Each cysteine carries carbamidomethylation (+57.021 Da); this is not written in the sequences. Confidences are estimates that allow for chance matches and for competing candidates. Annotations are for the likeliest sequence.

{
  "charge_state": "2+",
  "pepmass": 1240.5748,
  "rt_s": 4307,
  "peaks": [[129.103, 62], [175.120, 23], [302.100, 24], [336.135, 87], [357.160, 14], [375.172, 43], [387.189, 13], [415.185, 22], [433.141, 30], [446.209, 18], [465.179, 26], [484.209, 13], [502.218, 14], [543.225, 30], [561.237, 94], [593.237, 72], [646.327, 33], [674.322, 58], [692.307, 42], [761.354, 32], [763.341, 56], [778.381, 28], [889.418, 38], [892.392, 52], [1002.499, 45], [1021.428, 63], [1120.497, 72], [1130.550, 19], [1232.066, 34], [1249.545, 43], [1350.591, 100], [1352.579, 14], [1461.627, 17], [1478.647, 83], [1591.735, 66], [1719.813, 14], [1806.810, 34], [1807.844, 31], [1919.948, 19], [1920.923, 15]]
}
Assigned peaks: {"175.120": "y1", "302.100": "int DAD", "357.160": "b3-H2O", "375.172": "b3", "387.189": "int ADLS", "415.185": "int DADL", "433.141": "int MDAD", "446.209": "b4", "543.225": "b5-H2O", "561.237": "b5", "593.237": "y4", "646.327": "a6", "674.322": "b6", "692.307": "y5", "761.354": "b7", "763.341": "y6", "889.418": "b8", "892.392": "y7", "1002.499": "b9", "1021.428": "y8", "1120.497": "y9", "1130.550": "b10", "1232.066": "precursor-NH3²⁺", "1249.545": "y10", "1350.591": "y11", "1461.627": "y12-NH3", "1478.647": "y12", "1591.735": "y13", "1806.810": "y15"}
Suggested sequence: KMDADLSQLQTEVEEAVQ[Deamidated]ECR, confident, 99%
Modified residues: deamidation on Q18; Elemental formula: C100H166N28O41S2; Source protein: Myosin-7 (MYH7, P12883); Organism: Homo sapiens; Measured neutral mass: 2479.135 Da

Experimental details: Source organism: Homo sapiens. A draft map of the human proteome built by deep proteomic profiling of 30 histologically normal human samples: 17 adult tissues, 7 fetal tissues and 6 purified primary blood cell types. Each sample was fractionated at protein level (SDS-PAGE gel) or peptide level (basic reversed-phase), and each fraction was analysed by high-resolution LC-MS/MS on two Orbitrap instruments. Sample details: clinical group: histologically normal; time: adult; material: heart; extract: basic reversed-phase peptide fractionation; method: basic reversed-phase fractionation, LTQ Orbitrap Velos; fraction: 24. Proteins were digested with trypsin. MS2 fragmentation method: HCD.